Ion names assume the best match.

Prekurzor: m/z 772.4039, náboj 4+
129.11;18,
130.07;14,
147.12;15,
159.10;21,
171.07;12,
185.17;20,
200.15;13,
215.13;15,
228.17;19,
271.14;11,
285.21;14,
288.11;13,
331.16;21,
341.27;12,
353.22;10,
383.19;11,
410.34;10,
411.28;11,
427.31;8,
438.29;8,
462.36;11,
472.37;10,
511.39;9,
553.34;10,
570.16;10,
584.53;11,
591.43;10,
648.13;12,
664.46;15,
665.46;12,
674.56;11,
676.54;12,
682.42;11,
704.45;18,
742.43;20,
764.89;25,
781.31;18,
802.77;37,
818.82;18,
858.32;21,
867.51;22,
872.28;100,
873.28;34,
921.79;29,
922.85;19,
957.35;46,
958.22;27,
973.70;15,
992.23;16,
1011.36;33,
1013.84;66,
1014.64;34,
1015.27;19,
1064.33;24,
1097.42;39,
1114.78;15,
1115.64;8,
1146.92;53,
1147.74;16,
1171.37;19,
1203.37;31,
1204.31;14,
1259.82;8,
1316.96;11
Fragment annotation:
- 147.12: y1+
- 742.43: y6+
- 957.35: y8+
- 1011.36: y17++
- 674.56: y17+++
- 1097.42: y19++
- 1146.92: y20++
- 764.89: y20+++
- 1203.37: y21++
- 1259.82: y22++
- 1316.96: y23++
- 171.07: b2+
- 285.21: b3+
- 682.42: b7+
- 129.11: y1-H2O+
- 438.29: b5-NH3+
- 664.46: b7-H2O+
- 427.31: a5+
- 958.22: y8+ isotope
Candidate: LGNGINIIVATPGRLLDHM(+15.99)QNTPGFMYK (confidence 80%); or LGNGINIIVATPGRLLDHMQNTPGFM(+15.99)YK (confidence 5%)
Same sequence; the site is what is uncertain.
Taxon: Homo sapiens | Observed mass: 3085.586 Da

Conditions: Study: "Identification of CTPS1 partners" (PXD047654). The sample was taken from Homo sapiens. The sample: strain: HEK293T; material: cells; extract: GFP-Trap immunoprecipitate, on-bead tryptic digest. enzyme=trypsin. MS/MS on Orbitrap Fusion, fragmentation by HCD. Fragment m/z values are accurate only to about 0.5.